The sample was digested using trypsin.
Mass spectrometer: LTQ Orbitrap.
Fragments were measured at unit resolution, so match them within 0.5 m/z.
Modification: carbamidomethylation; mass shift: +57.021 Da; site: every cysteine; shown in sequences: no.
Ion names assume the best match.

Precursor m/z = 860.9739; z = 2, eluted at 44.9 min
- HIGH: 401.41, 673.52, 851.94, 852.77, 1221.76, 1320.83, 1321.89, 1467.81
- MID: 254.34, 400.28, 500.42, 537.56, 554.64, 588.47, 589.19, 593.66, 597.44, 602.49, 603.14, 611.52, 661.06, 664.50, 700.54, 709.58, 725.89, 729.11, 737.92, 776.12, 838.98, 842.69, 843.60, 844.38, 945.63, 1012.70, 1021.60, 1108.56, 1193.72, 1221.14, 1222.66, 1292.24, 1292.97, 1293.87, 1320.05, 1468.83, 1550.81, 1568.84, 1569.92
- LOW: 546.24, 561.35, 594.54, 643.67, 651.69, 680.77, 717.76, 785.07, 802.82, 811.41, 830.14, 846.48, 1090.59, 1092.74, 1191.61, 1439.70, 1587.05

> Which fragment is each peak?
254.34	y2 +TK[Label:13C(6)]
401.41	y3 +F
500.42	y4 +V
700.54	y6 +SI
1012.70	y9 +PTN
673.52	y12^2 +GNR[Label:13C(6)]
737.92	y13^2 +E
709.58	b6
1021.60	b9 +PTN
1108.56	b10 +S
1221.76	b11 +I
611.52	b11^2
1320.83	b12 +V
661.06	b12^2
1467.81	b13 +F
1568.84	b14 +T
1090.59	b10-H2O
1550.81	b14-H2O
776.12	b14-H2O^2
1193.72	a11
851.94	precursor-H2O^2
1222.66	b11+i
1321.89	b12+i
1468.83	b13+i
1569.92	b14+i

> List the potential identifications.
1. VFEGNR[Label:13C(6)]PTNSIVFTK[Label:13C(6)]	99%

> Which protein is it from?
Glucose-6-phosphate isomerase (Gpi, P06745), residues 467 to 481.

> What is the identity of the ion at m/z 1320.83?
Ion b12 is the peak at m/z 1320.83: the first 12 residues (VFEGNRPTNSIV), charge 1+.

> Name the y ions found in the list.
y2, y3, y4, y6, y9, y12 and y13.